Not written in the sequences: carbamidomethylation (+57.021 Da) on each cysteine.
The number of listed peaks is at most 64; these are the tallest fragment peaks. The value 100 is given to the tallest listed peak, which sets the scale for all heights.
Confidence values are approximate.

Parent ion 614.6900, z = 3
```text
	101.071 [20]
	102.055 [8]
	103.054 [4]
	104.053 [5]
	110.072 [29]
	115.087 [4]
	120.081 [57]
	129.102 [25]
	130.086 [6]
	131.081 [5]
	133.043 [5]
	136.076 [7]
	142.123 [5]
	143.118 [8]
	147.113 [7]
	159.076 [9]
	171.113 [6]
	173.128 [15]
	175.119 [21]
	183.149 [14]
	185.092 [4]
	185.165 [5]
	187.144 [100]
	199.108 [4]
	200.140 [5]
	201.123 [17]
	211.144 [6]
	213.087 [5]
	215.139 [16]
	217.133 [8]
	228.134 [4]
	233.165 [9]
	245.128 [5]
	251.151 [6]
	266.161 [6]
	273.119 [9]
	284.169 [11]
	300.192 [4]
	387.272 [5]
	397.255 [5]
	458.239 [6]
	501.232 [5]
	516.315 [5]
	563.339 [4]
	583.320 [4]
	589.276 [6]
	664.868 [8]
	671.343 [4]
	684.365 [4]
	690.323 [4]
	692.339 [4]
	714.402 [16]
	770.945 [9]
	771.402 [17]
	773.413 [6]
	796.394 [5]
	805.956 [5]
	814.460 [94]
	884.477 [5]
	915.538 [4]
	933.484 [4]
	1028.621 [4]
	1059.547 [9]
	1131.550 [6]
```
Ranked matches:
* TISLVIRGTQGAEEVLR [90%]
PTMs: none
Chemical formula: C79H140N24O26
Precursor mass error: +6.0 ppm
Intensity explained: 50%
Measured neutral mass: 1841.048 Da
Annotated peaks: {"175.119": "y1", "387.272": "y3", "516.315": "y4", "773.413": "y7", "1059.547": "y10", "664.868": "y12^2", "714.402": "y13^2", "770.945": "y14^2", "814.460": "y15^2", "215.139": "b2", "187.144": "a2", "131.081": "int GT-28", "159.076": "int GT", "173.128": "int IS-28", "201.123": "int IS", "300.192": "int SLV", "101.071": "Q immonium", "102.055": "E immonium"}

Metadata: Species of origin: Homo sapiens. Conditions of this sample: material: peripheral blood mononuclear cells; treatment: untreated control; extract: nuclear proteins; method: Q Exactive LC-MS/MS. The digesting enzyme was trypsin. Frag. method: HCD.